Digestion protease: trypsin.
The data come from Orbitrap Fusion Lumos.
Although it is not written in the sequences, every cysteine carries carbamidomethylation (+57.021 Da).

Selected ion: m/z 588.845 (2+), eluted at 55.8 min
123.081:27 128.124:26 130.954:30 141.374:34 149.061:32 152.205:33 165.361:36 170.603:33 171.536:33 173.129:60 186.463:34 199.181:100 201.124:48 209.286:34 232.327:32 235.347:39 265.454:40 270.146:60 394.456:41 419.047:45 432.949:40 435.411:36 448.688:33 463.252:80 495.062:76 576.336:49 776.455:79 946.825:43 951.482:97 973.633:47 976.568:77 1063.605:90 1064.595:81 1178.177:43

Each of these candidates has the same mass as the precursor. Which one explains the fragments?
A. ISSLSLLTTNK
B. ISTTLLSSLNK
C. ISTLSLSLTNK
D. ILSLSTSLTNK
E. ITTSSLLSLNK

A: ISSLSLLTTNK. The b and y ions that match come to 6 for A, 3 for B, 3 for C, 1 for D and 1 for E.

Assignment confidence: 99%
Interpreted peaks: 173.13 is a2, 201.12 is b2, 270.15 is b3-H2O, 463.25 is y4, 576.34 is y5, 776.46 is y7, 976.57 is y9, 1063.61 is y10